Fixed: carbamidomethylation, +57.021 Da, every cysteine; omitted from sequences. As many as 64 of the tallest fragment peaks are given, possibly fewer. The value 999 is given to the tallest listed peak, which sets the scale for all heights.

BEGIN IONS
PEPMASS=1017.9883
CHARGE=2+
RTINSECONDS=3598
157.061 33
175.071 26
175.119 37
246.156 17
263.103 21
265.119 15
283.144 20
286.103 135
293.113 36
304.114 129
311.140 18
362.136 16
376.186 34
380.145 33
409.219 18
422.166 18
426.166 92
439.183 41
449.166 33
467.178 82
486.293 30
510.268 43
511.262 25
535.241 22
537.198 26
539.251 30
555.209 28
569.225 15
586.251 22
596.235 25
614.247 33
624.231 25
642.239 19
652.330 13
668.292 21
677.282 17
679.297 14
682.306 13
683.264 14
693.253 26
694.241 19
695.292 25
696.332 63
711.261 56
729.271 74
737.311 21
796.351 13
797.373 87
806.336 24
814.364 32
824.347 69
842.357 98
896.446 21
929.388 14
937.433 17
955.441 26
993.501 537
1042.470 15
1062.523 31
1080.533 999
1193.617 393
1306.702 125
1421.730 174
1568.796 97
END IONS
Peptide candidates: {"SSEYFDLISPVTGETYAR": "99%"}
Modifications: none | Monoisotopic mass: 2033.9582 Da | Bonds covered: 15 of 17 | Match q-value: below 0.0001
Annotated peaks: 157.061 (b2-H2O+), 175.071 (b2+), 175.119 (y1+), 246.156 (y2+), 263.103 (FD internal), 265.119 (TY internal), 283.144 (YF-CO internal), 286.103 (b3-H2O+), 293.113 (EY internal), 304.114 (b3+), 311.140 (YF internal), 362.136 (SEY-H2O internal), 376.186 (FDL internal), 380.145 (SEY internal), 409.219 (y3+), 426.166 (YFD internal), 439.183 (a4+), 449.166 (b4-H2O+), 467.178 (b4+), 510.268 (y4+), 539.251 (YFDL internal), 555.209 (EYFD internal), 586.251 (a5+), 596.235 (b5-H2O+), 614.247 (b5+), 696.332 (y6+), 711.261 (b6-H2O+), 729.271 (b6+), 797.373 (y7+), 814.364 (a7+), 824.347 (b7-H2O+), 842.357 (b7+), 896.446 (y8+), 937.433 (b8-H2O+), 955.441 (b8+), 993.501 (y9+), 1042.470 (b9+), 1062.523 (y10-H2O+), 1080.533 (y10+), 1193.617 (y11+), 1306.702 (y12+), 1421.730 (y13+), 1568.796 (y14+)

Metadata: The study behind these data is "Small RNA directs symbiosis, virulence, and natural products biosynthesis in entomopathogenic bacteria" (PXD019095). Organism(s): Photorhabdus laumondii. Digest: trypsin. Mass spectrometer: Q Exactive.